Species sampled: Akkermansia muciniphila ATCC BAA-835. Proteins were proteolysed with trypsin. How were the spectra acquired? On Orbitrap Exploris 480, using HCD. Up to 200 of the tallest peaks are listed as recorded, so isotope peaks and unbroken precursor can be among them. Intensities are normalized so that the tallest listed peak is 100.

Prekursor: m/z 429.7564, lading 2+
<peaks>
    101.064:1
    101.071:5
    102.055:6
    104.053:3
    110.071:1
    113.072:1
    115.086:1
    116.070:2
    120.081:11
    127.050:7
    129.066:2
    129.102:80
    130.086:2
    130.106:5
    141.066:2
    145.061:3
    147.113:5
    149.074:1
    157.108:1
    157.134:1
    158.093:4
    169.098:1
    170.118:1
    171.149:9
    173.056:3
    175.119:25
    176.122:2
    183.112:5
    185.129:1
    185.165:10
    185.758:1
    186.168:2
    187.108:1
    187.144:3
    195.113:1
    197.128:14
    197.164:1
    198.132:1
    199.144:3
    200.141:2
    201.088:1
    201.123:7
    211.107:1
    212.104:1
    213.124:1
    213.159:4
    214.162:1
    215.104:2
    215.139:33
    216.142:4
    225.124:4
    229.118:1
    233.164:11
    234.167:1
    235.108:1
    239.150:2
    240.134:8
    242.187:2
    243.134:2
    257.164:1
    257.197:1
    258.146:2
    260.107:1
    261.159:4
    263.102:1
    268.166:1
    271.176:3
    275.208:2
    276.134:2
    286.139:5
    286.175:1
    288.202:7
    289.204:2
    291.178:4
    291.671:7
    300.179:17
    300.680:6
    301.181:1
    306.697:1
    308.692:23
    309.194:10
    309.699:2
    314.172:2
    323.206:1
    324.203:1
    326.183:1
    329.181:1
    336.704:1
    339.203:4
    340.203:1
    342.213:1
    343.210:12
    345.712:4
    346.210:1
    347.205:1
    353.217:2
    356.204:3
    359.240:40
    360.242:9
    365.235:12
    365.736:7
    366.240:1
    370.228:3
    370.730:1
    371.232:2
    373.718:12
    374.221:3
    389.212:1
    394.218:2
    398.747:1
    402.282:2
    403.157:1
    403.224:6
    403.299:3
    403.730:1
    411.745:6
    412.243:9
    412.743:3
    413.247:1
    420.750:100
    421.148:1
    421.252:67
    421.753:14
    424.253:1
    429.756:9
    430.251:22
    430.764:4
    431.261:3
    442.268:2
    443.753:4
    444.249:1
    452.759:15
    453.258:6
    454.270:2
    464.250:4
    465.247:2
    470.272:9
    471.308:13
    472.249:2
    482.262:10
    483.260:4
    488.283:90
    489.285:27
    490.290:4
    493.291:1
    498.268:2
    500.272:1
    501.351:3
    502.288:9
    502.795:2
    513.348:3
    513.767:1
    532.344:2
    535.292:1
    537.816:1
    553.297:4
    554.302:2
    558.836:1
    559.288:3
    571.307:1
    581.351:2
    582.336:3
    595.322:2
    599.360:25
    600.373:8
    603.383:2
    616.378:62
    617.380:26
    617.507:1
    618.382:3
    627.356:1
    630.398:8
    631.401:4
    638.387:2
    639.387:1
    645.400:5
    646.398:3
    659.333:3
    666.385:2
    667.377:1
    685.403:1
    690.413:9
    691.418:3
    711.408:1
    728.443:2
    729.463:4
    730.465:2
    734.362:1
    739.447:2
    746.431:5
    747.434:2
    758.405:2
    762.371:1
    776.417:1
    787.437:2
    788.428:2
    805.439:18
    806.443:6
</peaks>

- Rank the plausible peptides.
  - ELKEAIR, 0.99

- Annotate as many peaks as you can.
  a1	102.06
y1-H2O	157.11
int. AI-CO	157.13
y1-NH3	158.09
y1	175.12
y1 iso1	176.12
int. AI	185.13
int. EA	201.09
a2	215.14
a2 iso1	216.14
b2-H2O	225.12
int. KE-H2O	240.13
int. LK	242.19
b2	243.13
int. KE	258.15
y2-NH3	271.18
y2	288.20
y2 iso1	289.20
y5-NH3^2+	300.18
y5-NH3^2+ iso1	300.68
y5-NH3^2+ iso2	301.18
y5^2+	308.69
y5^2+ iso1	309.19
y5^2+ iso2	309.70
int. EAI	314.17
int. KEA	329.18
y3-NH3	342.21
b3-H2O	353.22
y3	359.24
y3 iso1	360.24
y6^2+	365.24
y6^2+ iso1	365.74
y6^2+ iso2	366.24
int. LKE	371.23
precursor-H2O^2+	420.75
precursor-H2O^2+ iso1	421.25
precursor-H2O^2+ iso2	421.75
precursor^2+	429.76
int. LKEA	442.27
y4-H2O	470.27
b4-H2O	482.26
b4-H2O iso1	483.26
y4	488.28
y4 iso1	489.29
y4 iso2	490.29
b4	500.27
b5-H2O	553.30
b5-H2O iso1	554.30
b5	571.31
y5	616.38
y5 iso1	617.38
y5 iso2	618.38
b6-H2O	666.39
y6	729.46
y6 iso1	730.47
Another precursor seems to contribute: GDLVVDSAEKKK [z=3] - y1 147.11, b2 173.06, y2 275.21, b3 286.14, y3 403.30, y4 532.34, y5 603.38, y6 690.41, y7 805.44